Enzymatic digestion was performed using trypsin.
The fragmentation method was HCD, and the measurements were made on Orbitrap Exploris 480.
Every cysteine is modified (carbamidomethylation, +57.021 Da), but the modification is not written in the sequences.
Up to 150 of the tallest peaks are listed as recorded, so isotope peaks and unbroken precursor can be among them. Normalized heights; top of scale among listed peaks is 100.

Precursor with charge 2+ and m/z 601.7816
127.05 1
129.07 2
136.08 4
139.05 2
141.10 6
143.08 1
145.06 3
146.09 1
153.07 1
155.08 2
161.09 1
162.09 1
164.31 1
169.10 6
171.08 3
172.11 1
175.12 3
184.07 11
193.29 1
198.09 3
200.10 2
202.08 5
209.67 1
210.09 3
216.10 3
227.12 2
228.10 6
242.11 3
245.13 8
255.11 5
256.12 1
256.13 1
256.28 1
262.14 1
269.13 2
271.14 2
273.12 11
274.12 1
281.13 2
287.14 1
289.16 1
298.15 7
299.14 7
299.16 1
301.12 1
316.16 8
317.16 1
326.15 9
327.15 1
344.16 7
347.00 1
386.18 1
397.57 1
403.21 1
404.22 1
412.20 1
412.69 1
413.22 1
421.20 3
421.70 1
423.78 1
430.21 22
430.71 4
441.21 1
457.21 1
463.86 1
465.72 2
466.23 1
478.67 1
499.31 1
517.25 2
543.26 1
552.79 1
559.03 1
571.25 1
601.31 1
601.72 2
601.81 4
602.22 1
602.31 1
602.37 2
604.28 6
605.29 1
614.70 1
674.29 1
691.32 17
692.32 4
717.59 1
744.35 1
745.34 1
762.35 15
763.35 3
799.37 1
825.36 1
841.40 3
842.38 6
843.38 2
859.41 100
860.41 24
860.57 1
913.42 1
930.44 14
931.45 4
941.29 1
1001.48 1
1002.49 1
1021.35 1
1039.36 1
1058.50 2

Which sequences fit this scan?
GSGAAPASSNNNR - near certain

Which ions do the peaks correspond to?
  127.05 b2-H2O
  129.07 internal GA
  141.10 internal AP-CO
  143.08 internal AA
  145.06 b2
  169.10 internal AP
  175.12 y1
  184.07 b3-H2O
  198.09 internal SGA-H2O
  200.10 internal GAA
  202.08 b3
  216.10 internal SGA
  245.13 a4
  255.11 b4-H2O
  256.12 b4-H2O isotope
  256.13 internal PAS
  273.12 b4
  274.12 b4 isotope
  287.14 internal SGAA
  289.16 y2
  316.16 a5
  317.16 a5 isotope
  326.15 b5-H2O
  327.15 b5-H2O isotope
  344.16 b5
  386.18 y3-NH3
  403.21 y3
  413.22 a6
  421.20 y8-H2O++
  421.70 y8-NH3++
  430.21 y8++
  430.71 y8++ isotope
  441.21 b6
  457.21 internal PASSN
  465.72 y9++
  466.23 y9++ isotope
  517.25 y4
  571.25 internal PASSNN
  604.28 y5
  605.29 y5 isotope
  674.29 y6-NH3
  691.32 y6
  692.32 y6 isotope
  744.35 y7-H2O
  762.35 y7
  763.35 y7 isotope
  841.40 y8-H2O
  842.38 y8-NH3
  843.38 y8-NH3 isotope
  859.41 y8
  860.41 y8 isotope
  913.42 y9-NH3
  930.44 y9
  931.45 y9 isotope
  1001.48 y10
  1002.49 y10 isotope
  1058.50 y11

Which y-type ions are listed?
y1, y2, y3, y4, y5, y6, y7, y8, y9, y10 and y11.